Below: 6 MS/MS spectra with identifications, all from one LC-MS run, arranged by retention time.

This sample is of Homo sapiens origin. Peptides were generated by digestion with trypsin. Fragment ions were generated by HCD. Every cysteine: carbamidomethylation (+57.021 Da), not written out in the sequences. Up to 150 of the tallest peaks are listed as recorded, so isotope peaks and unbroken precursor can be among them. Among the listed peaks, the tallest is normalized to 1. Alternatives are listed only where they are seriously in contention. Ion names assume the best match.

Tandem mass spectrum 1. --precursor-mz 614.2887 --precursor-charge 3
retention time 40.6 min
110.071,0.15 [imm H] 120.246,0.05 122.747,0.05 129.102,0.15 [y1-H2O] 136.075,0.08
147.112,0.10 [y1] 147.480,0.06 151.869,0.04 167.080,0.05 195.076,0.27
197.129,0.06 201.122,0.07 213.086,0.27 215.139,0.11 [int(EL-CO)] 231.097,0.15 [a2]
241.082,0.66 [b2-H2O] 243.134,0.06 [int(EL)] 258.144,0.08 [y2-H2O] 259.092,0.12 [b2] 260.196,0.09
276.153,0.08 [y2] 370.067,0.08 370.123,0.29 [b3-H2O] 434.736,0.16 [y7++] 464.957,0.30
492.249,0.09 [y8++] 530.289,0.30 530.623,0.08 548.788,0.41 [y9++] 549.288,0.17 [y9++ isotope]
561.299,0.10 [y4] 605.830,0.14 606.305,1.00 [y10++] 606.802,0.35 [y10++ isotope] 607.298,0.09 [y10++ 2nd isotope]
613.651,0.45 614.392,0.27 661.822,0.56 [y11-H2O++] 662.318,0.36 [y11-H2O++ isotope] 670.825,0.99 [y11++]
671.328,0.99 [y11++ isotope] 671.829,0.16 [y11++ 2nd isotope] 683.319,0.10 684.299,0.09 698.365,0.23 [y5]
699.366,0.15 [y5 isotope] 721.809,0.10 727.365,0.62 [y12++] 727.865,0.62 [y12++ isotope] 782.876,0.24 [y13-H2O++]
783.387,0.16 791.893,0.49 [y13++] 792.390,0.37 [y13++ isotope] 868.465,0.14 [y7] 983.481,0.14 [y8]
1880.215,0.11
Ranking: {"Q[Deamidated]EELEDLDAVHREEK": 0.99}
PTMs: deamidation on Q1 | Intensity explained: 76%

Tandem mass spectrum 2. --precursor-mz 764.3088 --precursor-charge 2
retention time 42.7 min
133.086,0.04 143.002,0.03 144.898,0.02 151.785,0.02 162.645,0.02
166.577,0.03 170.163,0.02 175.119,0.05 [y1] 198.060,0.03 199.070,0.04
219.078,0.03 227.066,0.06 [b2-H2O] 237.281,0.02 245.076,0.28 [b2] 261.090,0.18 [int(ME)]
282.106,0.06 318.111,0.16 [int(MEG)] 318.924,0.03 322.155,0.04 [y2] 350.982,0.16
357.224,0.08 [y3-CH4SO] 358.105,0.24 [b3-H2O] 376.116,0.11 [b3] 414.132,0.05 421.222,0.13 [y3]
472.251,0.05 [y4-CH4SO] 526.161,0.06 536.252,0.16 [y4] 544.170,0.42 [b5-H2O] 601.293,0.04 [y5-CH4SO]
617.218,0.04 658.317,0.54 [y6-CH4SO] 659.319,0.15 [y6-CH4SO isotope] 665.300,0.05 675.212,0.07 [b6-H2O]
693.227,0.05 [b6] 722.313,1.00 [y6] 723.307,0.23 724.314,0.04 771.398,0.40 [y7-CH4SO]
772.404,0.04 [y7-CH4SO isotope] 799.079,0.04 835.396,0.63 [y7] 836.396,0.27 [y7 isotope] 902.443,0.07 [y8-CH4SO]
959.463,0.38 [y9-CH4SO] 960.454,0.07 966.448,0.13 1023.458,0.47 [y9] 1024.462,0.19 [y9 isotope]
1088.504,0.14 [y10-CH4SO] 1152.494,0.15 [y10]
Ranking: {"EDMEGMLGEDVM[Oxidation]R": 0.99}
PTMs: oxidation on M12 | Intensity explained: 84%

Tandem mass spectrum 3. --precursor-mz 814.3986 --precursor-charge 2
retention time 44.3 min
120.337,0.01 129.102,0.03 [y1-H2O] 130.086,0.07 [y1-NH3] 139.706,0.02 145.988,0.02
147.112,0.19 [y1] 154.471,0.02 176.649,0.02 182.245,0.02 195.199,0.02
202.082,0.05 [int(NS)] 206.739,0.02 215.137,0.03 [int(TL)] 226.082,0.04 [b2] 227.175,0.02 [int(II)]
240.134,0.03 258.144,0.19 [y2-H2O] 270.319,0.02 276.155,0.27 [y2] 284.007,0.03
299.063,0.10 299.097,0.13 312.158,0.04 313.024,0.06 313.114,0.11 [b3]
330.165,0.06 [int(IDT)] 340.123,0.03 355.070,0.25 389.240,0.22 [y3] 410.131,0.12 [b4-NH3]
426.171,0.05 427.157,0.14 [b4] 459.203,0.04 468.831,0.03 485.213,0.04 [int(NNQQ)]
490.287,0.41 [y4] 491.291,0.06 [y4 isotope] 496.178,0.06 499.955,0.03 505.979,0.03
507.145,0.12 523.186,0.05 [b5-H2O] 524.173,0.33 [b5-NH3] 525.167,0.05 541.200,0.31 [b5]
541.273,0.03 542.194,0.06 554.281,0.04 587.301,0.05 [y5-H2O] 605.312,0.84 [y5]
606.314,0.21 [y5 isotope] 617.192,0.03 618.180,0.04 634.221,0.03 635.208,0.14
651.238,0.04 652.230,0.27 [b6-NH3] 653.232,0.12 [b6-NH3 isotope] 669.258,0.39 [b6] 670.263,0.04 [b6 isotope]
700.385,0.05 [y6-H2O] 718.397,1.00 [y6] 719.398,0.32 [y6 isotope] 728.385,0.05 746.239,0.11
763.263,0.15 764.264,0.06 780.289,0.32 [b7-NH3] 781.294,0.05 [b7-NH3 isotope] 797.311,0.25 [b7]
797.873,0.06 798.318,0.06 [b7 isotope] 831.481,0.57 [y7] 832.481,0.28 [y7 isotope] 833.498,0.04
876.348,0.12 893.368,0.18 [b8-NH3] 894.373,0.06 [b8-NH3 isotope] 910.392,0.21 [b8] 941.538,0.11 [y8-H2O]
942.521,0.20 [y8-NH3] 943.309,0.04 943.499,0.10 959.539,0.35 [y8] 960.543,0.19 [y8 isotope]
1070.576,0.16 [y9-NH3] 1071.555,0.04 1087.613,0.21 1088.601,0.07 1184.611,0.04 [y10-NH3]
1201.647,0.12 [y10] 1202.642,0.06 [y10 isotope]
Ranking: {"[Gln->pyro-Glu]-QNSNNQQIIDTLEK": 0.99}
PTMs: cyclisation to pyroglutamate on the N-terminus | Intensity explained: 77%

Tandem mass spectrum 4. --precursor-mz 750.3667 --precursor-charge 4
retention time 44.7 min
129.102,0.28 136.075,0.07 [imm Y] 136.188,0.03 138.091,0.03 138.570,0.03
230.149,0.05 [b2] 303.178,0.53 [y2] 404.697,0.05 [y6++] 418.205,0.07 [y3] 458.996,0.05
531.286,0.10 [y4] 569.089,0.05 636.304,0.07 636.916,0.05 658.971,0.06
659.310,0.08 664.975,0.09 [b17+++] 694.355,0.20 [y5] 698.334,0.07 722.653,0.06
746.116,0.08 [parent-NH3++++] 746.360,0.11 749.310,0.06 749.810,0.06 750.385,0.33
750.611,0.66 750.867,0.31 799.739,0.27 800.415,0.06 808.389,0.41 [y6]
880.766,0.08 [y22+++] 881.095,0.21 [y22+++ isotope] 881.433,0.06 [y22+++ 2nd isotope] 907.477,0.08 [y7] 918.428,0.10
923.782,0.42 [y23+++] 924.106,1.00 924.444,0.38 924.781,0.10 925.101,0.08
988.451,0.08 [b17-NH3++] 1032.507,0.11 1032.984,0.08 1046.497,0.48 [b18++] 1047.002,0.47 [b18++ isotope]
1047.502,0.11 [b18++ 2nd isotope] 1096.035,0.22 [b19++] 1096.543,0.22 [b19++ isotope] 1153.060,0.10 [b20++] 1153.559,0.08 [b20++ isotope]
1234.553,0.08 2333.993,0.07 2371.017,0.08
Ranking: {"TKEEDGREAVEFRQETSVVNYIDQR": 0.90}
PTMs: none | Intensity explained: 47%

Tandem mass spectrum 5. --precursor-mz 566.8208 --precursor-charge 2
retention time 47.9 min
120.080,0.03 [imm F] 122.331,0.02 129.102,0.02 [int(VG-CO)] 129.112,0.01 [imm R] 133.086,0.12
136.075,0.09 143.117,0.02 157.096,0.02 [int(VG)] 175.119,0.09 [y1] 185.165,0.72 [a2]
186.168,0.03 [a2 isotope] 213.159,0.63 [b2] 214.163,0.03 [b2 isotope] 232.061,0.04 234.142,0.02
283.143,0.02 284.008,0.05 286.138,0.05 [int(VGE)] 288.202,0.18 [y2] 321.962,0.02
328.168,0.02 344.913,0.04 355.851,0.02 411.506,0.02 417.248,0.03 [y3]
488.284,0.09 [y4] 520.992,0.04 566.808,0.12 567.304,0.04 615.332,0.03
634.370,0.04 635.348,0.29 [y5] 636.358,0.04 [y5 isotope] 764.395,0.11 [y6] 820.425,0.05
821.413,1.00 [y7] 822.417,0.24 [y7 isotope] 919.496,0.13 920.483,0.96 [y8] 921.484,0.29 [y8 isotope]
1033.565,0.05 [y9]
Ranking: {"VLVGEFAQ[Deamidated]IR": 0.99}
PTMs: deamidation on Q8 | Intensity explained: 84%

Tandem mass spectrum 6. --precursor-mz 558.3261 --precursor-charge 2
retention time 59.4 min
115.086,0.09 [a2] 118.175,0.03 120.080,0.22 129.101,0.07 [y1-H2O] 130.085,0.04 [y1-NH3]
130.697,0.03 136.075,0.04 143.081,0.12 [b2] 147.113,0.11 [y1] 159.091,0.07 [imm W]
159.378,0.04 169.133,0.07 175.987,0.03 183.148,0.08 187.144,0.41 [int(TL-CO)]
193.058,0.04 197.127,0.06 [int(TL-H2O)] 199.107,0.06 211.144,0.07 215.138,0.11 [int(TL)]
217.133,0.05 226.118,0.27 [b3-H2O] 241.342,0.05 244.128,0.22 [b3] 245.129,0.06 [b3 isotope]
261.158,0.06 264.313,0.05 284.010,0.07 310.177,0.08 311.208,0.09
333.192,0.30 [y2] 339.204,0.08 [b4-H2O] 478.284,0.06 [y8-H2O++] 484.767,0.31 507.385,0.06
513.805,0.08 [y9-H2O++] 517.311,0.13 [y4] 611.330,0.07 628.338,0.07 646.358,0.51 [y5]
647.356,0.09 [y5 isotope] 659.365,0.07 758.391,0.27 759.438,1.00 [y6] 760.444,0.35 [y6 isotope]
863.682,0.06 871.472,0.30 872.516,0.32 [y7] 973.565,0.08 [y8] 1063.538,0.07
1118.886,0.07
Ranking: {"AATLIQ[Deamidated]ALWK": 0.99}
PTMs: deamidation on Q6 | Intensity explained: 65%